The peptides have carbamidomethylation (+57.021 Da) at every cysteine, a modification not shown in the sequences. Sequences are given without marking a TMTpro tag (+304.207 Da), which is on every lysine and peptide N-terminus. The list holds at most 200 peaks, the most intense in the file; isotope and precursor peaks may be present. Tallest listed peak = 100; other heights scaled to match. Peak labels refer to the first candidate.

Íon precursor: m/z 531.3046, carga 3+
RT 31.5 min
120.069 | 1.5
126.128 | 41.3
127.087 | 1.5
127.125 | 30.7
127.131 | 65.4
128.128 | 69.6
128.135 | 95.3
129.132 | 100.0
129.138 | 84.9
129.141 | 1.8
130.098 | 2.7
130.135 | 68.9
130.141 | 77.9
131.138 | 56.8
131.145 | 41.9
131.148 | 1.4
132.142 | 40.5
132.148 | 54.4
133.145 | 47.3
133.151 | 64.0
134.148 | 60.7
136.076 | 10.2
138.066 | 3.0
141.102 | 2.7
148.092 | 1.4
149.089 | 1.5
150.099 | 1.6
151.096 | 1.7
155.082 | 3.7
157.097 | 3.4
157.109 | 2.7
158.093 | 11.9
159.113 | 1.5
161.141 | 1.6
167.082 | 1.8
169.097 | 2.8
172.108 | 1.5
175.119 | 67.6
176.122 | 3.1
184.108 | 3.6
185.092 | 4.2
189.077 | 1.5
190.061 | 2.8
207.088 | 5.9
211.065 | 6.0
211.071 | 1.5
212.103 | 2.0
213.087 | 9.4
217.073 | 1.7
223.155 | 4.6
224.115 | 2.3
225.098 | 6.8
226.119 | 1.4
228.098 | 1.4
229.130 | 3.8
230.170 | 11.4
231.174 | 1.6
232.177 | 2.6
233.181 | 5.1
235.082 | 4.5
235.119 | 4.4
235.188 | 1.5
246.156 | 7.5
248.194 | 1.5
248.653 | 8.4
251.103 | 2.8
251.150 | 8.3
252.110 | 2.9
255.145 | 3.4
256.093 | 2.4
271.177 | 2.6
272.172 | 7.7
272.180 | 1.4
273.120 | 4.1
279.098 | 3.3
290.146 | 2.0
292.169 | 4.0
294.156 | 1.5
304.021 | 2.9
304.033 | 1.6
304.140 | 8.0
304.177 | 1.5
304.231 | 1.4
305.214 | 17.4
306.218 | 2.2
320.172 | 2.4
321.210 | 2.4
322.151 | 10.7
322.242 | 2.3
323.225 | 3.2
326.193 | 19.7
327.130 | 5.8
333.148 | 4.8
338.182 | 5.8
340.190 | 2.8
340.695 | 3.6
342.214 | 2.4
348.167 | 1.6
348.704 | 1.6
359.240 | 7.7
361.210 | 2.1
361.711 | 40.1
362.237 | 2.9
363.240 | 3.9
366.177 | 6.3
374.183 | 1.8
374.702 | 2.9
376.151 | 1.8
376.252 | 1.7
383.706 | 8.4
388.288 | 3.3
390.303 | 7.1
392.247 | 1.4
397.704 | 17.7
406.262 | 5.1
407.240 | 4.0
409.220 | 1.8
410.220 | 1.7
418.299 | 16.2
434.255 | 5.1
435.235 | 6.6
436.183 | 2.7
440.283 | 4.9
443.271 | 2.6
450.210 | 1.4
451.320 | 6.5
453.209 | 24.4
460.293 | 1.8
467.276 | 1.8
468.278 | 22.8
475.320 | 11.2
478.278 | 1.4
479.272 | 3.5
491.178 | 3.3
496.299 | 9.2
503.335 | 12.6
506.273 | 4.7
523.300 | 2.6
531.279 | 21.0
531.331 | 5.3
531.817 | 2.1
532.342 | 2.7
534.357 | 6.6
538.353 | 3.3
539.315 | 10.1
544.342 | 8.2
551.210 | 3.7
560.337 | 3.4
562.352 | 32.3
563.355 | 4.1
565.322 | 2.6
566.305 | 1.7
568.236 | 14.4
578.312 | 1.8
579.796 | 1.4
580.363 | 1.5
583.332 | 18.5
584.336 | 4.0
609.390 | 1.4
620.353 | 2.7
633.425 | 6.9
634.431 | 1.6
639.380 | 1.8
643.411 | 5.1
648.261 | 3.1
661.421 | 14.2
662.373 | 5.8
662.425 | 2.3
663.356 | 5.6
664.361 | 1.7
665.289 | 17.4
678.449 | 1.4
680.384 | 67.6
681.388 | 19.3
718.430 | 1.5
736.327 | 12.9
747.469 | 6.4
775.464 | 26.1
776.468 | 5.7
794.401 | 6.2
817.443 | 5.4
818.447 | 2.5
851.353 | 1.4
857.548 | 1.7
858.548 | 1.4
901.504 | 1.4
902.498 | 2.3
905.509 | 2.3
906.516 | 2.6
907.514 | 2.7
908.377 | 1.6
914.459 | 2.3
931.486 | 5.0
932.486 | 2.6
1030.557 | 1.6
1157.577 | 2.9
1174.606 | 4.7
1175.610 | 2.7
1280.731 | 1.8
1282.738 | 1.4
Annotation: 129.132 is reporter ion | 128.135 is reporter ion | 129.138 is reporter ion | 130.141 is reporter ion | 128.128 is reporter ion | 130.135 is reporter ion | 175.119 is y1 | 680.384 is y6 | 127.131 is reporter ion | 133.151 is reporter ion | 134.148 is reporter ion | 131.138 is reporter ion | 132.148 is reporter ion | 133.145 is reporter ion | 131.145 is reporter ion | 126.128 is reporter ion | 132.142 is reporter ion | 562.352 is b3 | 127.125 is reporter ion | 775.464 is b5 | 681.388 is y6+i | 583.332 is y5 | 305.214 is whole tag | 418.299 is b1 | 661.421 is b4 | 158.093 is y1-17 | 475.320 is b2 | 322.151 is int(HPS) | 496.299 is y4 | 248.653 is y4(2+) | 251.150 is int(HL) | 544.342 is b3-18 | 304.140 is int(HPS-18) | 359.240 is y3 | 246.156 is y2 | 390.303 is a1 | 633.425 is a4 | 225.098 is int(SH) | 534.357 is a3 | 435.235 is int(PSHL) | 747.469 is a5 | 207.088 is int(SH-18) | 338.182 is int(SHL) | 662.373 is y6-18 | 776.468 is b5+i | 663.356 is y6-17 | 817.443 is y7 | 643.411 is b4-18 | 931.486 is y8 | 506.273 is int(PSHLA) | 1174.606 is y11 | 223.155 is int(HL-28) | 235.119 is int(HP) | 185.092 is int(PS) | 563.355 is b3+i | 292.169 is y5(2+) | 584.336 is y5+i | 229.130 is y2-17 | 340.695 is y6(2+) | 479.272 is y4-17 | 157.097 is int(PS-28) | 176.122 is y1+i | 1157.577 is y11-17 | 252.110 is int(NH) | 1175.610 is y11+i | 157.109 is y1-18 | 565.322 is y5-18 | 932.486 is y8+i | 818.447 is y7+i | 320.172 is int(SHL-18) | 342.214 is y3-17 | 914.459 is y8-17 | 662.425 is b4+i | 224.115 is int(NH-28) | 306.218 is whole tag+i | 129.141 is reporter ion | 409.220 is int(SHLA) | 167.082 is int(PS-18) | 566.305 is y5-17 | 664.361 is y6-17+i | 1030.557 is y9 | 634.431 is a4+i | 131.148 is reporter ion
Best match: LGSVNHPSHLAR 0.99
Modified residues: only the fixed ones | Calculated mass: 1590.8915 Da | Share of listed intensity explained: 75% | Backbone bonds with an ion: 11 of 11 | Protein match: Alpha-methylacyl-CoA racemase (Amacr, P70473) | Neutral mass: 1590.892 Da | Residues the ladder does not order: none

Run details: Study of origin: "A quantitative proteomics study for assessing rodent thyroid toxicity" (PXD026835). Origin (species): Rattus norvegicus. Conditions of this sample: strain: Wistar (RjHan:WI), male; material: liver; fraction: 1. Digest: trypsin. Spectra were recorded on Q Exactive HF using HCD fragmentation.